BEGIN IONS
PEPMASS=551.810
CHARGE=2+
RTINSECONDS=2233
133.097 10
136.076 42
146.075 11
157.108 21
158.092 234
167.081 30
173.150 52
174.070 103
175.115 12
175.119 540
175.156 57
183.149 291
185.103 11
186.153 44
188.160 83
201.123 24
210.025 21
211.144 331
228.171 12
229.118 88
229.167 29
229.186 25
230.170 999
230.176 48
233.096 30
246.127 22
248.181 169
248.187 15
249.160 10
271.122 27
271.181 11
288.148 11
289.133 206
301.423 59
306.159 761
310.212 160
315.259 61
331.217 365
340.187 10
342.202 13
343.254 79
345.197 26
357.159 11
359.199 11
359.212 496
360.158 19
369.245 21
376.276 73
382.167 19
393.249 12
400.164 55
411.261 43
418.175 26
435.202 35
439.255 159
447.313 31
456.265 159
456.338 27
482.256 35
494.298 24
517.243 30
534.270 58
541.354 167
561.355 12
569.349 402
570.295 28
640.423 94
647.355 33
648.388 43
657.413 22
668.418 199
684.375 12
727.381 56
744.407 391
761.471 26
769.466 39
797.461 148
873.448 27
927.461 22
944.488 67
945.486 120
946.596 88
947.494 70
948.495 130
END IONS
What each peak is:
y1-H2O 157.108
y1-NH3 158.092
y1 175.119
internal PI-CO 183.149
internal VE-CO 201.123
internal PI 211.144
internal VE 229.118
whole tag 230.170
y2-H2O 288.148
y2-NH3 289.133
y2 306.159
internal PIV 310.212
a1 331.217
internal IVE 342.202
b1 359.212
internal VEM 360.158
y3-NH3 418.175
y3 435.202
internal PIVE 439.255
b2 456.265
y4-NH3 517.243
y4 534.270
a3 541.354
b3 569.349
internal PIVEM 570.295
a4 640.423
y5 647.355
b4 668.418
y6-NH3 727.381
y6 744.407
a5 769.466
b5 797.461
Suggested sequence: [TMT6plex]-EPIVEMR
Confidence in the match: 0.99
Bonds covered: 6 of 6
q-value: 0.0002
Species: Mus musculus
Stretches of unproven order: none

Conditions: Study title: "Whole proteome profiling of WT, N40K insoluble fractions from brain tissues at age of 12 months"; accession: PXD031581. The sample was sourced from Mus musculus. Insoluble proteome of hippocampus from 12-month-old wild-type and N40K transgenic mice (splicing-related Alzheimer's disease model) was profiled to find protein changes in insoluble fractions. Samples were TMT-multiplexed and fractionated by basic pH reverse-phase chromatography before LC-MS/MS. Experimental condition: run type: fraction series; material: hippocampus; time: 12 months of age; extract: RIPA-insoluble fraction (8 M urea, 2% SDS); tmt mix: wild type and N40K transgenic; fraction: 28. enzyme=trypsin. Recorded with HCD fragmentation (instrument: Q Exactive HF).